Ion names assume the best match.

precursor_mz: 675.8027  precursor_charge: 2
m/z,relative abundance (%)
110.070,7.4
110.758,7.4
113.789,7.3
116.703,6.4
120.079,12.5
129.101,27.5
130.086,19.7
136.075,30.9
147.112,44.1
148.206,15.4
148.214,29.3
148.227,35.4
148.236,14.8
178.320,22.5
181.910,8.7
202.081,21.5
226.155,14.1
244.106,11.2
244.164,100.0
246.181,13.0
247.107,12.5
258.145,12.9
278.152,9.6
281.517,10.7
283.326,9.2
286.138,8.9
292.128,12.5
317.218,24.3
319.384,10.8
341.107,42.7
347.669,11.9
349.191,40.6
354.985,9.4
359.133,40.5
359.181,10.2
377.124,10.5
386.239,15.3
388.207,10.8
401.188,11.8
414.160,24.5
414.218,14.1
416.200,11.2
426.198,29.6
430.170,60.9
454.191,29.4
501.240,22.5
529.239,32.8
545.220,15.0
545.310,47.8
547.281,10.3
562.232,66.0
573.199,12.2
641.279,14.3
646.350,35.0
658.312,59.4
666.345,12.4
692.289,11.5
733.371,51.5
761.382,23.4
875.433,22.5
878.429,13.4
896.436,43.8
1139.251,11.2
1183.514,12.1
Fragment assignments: {"147.112": "y1 +K", "278.152": "y2 +M", "349.191": "y3 +A", "545.310": "y5 +PV", "646.350": "y6 +T", "761.382": "y7 +D", "875.433": "y8 +N", "129.101": "y1-H2O", "130.086": "y1-NH3", "573.199": "b5-NH3", "247.107": "a2", "136.075": "immonium Y"}
Top candidate: [Gln->pyro-Glu]-QYSNNDTPVAMK
Conf.: very high, 99%
Modified residues: cyclisation to pyroglutamate on the N-terminus
Chemical formula: C57H87N15O21S
Calculated monoisotopic mass: 1349.5922 Da
Mass error: -1.0 ppm
Bond coverage: 7 of 11
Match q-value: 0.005
Precursor neutral mass: 1349.591 Da
Residues the ladder does not order: Q1-N4, P8-V9

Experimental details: Species in the dataset: Yarrowia lipolytica and Rhodotorula toruloides. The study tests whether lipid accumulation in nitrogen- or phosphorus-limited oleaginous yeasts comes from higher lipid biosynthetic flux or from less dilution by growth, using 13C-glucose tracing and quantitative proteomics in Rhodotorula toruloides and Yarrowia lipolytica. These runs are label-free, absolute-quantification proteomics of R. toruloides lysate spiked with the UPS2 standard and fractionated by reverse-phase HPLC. The sample: strain: IFO0880; material: cells; method: label-free data-dependent acquisition, Orbitrap Fusion Lumos. Protein digestion was performed with trypsin. Fragment ions were generated by HCD.